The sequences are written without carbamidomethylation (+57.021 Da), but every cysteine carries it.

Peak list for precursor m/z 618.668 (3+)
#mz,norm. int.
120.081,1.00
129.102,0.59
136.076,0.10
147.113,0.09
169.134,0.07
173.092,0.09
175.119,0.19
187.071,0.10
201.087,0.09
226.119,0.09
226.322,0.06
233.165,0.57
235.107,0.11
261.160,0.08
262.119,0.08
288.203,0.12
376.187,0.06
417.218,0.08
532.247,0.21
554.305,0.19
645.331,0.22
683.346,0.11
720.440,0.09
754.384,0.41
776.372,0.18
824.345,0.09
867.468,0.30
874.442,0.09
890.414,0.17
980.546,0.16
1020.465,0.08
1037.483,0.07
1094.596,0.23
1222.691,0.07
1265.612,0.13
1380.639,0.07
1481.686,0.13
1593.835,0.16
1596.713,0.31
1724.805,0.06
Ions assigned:
175.119: y1 +R
288.203: y2 +I
554.305: y4 +HE
683.346: y5 +E
754.384: y6 +A
867.468: y7 +I
980.546: y8 +I
1094.596: y9 +N
1222.691: y10 +K
1593.835: y14
261.160: b2 +FI
376.187: b3 +D
874.442: b8
233.165: a2
173.092: AE-CO internal
187.071: DA internal
201.087: AE internal
120.081: imm. F
Possible sequences:
1. FIDAANKNIIAEHEIR, 99%
PTMs: none
Calculated mass: 1852.9795 Da
Share of listed intensity explained: 57%
Bond coverage: 11 of 15
Neutral mass: 1852.982 Da
Order not shown by the fragments: F1-I2, A4-N6, H13-E14
Further peaks fit a co-eluting peptide: MKDTDSEEEIREAFR (3+), giving y10 1265.612, y11 1380.639, y12 1481.686, y13 1596.713, y14 1724.805

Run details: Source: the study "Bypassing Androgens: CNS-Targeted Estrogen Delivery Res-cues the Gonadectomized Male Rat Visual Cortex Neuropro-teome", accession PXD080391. organism=Rattus norvegicus. The sample: strain: Brown Norway; material: visual cortex; treatment: orchiectomy. Proteins were proteolysed with trypsin. Tandem mass spectra were obtained on Orbitrap Exploris 480.